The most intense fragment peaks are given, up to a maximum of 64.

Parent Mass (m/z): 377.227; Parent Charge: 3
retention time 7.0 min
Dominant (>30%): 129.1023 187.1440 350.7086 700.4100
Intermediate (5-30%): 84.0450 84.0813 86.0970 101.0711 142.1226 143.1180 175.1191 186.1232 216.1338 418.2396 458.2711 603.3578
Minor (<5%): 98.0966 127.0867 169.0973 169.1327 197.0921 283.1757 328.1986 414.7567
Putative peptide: TISKPK(cam)GSVR (confidence 75%)
Precursor neutral mass: 1128.659 Da
Peak annotations:
187.1440,a2
700.4100,y6
350.7086,y6^2+
86.0970,imm L/I
84.0813,imm K-NH3
418.2396,y4
216.1338,SK internal
175.1191,y1
458.2711,y8^2+
603.3578,y5
283.1757,PK(cam) internal
414.7567,y7^2+

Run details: Species of origin: Homo sapiens. The sample: strain: MCF-7; material: nuclear extract; extract: immunoprecipitate. Proteins were digested with trypsin. Recorded with HCD fragmentation (instrument: Q Exactive).